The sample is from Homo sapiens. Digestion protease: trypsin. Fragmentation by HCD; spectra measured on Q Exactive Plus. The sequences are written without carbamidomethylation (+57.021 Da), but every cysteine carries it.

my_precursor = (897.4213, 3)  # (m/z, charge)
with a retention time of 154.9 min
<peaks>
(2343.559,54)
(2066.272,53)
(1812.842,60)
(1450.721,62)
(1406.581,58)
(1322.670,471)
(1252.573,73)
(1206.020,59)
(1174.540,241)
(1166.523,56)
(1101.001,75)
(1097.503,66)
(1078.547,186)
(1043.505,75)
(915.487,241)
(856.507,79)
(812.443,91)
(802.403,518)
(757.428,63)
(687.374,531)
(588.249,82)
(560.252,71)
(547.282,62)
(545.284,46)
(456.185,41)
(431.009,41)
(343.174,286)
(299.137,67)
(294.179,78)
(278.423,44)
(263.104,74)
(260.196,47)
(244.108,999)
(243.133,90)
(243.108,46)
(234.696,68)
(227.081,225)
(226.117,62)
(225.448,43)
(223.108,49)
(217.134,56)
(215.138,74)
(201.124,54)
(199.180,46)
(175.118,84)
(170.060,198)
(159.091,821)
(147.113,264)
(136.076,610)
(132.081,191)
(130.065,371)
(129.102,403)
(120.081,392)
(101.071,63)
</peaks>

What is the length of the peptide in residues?
It has 22 residues.

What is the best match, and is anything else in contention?
WGVFDEYNNDKPFYIN[Deamidated]GQNQIK
ID confidence: 99%

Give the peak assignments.
244.108 = b2, 159.091 = imm(W), 136.076 = imm(Y), 687.374 = y6, 802.403 = y7, 1322.670 = y11, 129.102 = y1-18, 120.081 = imm(F), 343.174 = b3, 147.113 = y1, 915.487 = y8, 1174.540 = y19^2, 1078.547 = y9, 1101.001 = y18^2, 1043.505 = y17^2, 263.104 = internal-FD, 1252.573 = y21^2, 101.071 = imm(Q), 260.196 = y2, 243.108 = internal-QN

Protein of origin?
Calcium-activated chloride channel regulator 2 (CLCA2, Q9UQC9), residues 171 to 192.

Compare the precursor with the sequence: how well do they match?
Expected m/z 897.4222; deviation -1.0 ppm.

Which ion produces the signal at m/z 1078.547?
m/z 1078.547, ion y9, the last 9 residues (YINGQNQIK), charge 1+.

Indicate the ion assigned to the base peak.
It is b2 at m/z 244.108: the first 2 residues (WG), charge 1+.